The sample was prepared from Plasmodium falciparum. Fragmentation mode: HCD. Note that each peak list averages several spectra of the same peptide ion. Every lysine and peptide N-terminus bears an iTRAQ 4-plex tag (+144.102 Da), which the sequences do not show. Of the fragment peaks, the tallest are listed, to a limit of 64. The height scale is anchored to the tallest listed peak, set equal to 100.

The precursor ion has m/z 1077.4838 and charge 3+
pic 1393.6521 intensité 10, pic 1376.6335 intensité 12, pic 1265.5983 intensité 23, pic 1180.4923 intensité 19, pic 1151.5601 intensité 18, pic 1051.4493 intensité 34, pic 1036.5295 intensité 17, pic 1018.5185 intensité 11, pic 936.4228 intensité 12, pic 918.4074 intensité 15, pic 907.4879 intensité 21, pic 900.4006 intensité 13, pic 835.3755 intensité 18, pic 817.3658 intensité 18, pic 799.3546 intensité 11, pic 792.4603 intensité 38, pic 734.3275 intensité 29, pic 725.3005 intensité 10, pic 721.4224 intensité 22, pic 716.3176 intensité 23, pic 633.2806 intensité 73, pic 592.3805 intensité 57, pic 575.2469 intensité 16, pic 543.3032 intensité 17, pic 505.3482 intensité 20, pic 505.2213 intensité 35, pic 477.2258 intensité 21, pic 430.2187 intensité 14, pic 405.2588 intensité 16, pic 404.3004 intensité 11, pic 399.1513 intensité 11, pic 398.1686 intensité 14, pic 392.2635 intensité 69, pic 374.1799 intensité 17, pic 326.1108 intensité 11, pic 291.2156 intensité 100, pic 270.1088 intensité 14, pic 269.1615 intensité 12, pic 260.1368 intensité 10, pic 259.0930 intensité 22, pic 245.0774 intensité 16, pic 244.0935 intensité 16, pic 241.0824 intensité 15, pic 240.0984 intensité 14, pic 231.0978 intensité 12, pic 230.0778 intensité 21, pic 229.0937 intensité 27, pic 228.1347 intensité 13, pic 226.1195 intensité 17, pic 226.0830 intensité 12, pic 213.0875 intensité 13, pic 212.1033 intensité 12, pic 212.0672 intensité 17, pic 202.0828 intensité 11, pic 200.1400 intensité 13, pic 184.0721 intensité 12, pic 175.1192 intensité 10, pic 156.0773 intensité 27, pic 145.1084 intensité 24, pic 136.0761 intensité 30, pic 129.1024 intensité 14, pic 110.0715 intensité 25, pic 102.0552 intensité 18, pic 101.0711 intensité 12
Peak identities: 291.2156 [y1+ +K] | 392.2635 [y2+ +T] | 505.3482 [y3+ +L] | 592.3805 [y4+ +S] | 721.4224 [y5+ +E] | 792.4603 [y6+ +A] | 907.4879 [y7+ +D] | 1036.5295 [y8+ +E] | 1151.5601 [y9+ +D] | 1265.5983 [y10+ +N] | 1393.6521 [y11+ +Q] | 260.1368 [b1+ +D] | 374.1799 [b2+ +N] | 505.2213 [b3+ +M] | 633.2806 [b4+ +Q] | 734.3275 [b5+ +T] | 835.3755 [b6+ +T] | 936.4228 [b7+ +T] | 1051.4493 [b8+ +D] | 1180.4923 [b9+ +E] | 1018.5185 [y8-H2O+] | 1376.6335 [y11-NH3+] | 716.3176 [b5-H2O+] | 817.3658 [b6-H2O+] | 918.4074 [b7-H2O+] | 477.2258 [a3+] | 202.0828 [internal-ND-CO] | 213.0875 [internal-TE-H2O] | 230.0778 [internal-ND] | 231.0978 [internal-TE] | 241.0824 [internal-EE-H2O] | 245.0774 [internal-DE] | 259.0930 [internal-EE] | 101.0711 [Imm-Q] | 102.0552 [Imm-E] | 145.1084 [tag ion]
First choice: DNMQTTTDEGTEELQQNDEDAESLTK
Confidence: 0.99
PTMs: only the fixed ones
Molecular formula: C123[13C]6H208N34[15N]2O58S
Monoisotopic mass: 3229.4296 Da
Matched intensity: 68%
Protein match: Surface protein P113 (P113, Q8ILP3)
Location: 790-815
Taxon: Plasmodium falciparum
Order taken from the database: G10-Q15